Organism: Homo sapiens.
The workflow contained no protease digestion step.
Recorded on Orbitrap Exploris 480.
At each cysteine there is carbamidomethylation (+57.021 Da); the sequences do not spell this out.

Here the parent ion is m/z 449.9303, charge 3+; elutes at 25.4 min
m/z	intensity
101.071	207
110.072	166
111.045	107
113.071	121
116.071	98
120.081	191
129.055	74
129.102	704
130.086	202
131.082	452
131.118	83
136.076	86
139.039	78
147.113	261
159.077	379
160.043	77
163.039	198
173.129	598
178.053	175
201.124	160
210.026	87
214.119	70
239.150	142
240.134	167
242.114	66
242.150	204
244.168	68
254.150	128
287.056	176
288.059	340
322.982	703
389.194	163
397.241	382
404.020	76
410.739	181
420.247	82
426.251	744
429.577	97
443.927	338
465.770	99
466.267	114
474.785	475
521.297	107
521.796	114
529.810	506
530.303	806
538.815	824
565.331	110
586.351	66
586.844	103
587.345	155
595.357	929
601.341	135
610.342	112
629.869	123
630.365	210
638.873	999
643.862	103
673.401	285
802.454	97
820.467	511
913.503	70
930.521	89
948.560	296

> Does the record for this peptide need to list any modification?
No.

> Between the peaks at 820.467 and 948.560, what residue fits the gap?
The gap equals 128.093 and corresponds to lysine (K), which has a residue mass of 128.095.

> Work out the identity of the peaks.
147.113  y1
244.168  y4++
673.401  y6
820.467  y7
410.739  y7++
948.560  y8
474.785  y8++
538.815  y9++
595.357  y10++
397.241  y10+++
638.873  y11++
426.251  y11+++
159.077  b2
601.341  b11++
129.102  y1-H2O
130.086  y1-NH3
802.454  y7-H2O
466.267  y8-NH3++
529.810  y9-H2O++
530.303  y9-NH3++
586.351  y10-H2O++
586.844  y10-NH3++
629.869  y11-H2O++
630.365  y11-NH3++
254.150  b3-H2O
131.082  a2
443.927  precursor-H2O+++
173.129  int. SI-CO
201.124  int. SI
242.150  int. IQ
101.071  immonium Q
120.081  immonium F

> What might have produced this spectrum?
ASIQKFGERALK
Conf.: high, 99%